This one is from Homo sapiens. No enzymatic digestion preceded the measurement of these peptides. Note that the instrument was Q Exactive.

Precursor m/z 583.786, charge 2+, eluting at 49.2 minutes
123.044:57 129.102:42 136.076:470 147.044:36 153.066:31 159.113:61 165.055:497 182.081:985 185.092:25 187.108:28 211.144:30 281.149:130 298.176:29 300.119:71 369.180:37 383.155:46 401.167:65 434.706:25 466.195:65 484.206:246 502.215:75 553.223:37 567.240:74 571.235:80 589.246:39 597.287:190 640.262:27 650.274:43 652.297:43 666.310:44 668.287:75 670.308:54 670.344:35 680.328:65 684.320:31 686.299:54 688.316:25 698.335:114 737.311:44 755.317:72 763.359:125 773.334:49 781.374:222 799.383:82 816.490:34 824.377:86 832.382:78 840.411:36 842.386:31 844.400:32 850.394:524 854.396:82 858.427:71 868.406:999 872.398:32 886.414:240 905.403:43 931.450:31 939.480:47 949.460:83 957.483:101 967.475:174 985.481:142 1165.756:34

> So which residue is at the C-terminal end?
The residue is tyrosine (Y).

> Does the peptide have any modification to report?
Negative.

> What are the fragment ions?
182.081 y1 | 281.149 y2 | 211.144 b2 | 298.176 b3 | 597.287 b6 | 698.335 b7 | 799.383 b8 | 886.414 b9 | 985.481 b10 | 680.328 b7-H2O | 781.374 b8-H2O | 868.406 b9-H2O | 967.475 b10-H2O | 670.344 a7 | 957.483 a10 | 159.113 internal SV-CO | 185.092 internal PS | 187.108 internal SV | 300.119 internal PSD | 369.180 internal PSPS | 401.167 internal PSDT | 484.206 internal PSPSD | 502.215 internal PSDTT | 589.246 internal PSDTTS | 136.076 Y immonium

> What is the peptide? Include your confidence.
1. LPSPSDTTSVY: 98%

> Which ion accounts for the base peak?
Assignment for m/z 868.406: b9-H2O, i.e. the first 9 residues (LPSPSDTTS), charge 1+ after loss of water.

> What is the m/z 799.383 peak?
Ion b8 is the peak at m/z 799.383: the first 8 residues (LPSPSDTT), charge 1+.